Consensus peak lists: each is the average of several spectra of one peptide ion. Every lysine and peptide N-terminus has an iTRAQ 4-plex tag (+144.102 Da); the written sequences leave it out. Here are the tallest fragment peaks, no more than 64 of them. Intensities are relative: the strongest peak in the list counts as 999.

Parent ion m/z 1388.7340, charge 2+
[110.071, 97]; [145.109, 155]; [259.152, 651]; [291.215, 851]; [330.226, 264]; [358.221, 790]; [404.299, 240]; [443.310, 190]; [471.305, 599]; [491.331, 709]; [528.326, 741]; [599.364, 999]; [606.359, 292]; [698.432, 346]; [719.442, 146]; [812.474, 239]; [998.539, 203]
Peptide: NVLGAVNADVEDEVLNNFIDSLK
Probability: 0.99
Modifications: only the fixed ones
Calculated mass: 2775.4534 Da
Cleavages seen: 13 of 22
Protein match: Large ribosomal subunit protein P2 (MAL3P3.19, O00806)
Location: 27-49
Organism: Plasmodium falciparum
Order taken from the database: A8-D9, V10-F18
Fragment ions:
m/z 145.109: cleaved tag
m/z 259.152: b1
m/z 291.215: y1
m/z 330.226: a2
m/z 358.221: b2
m/z 404.299: y2
m/z 443.310: a3
m/z 471.305: b3
m/z 491.331: y3
m/z 528.326: b4
m/z 599.364: b5
m/z 606.359: y4
m/z 698.432: b6
m/z 719.442: y5
m/z 812.474: b7
m/z 998.539: b9

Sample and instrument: The sample was taken from Plasmodium falciparum. Fragmentation was carried out by HCD.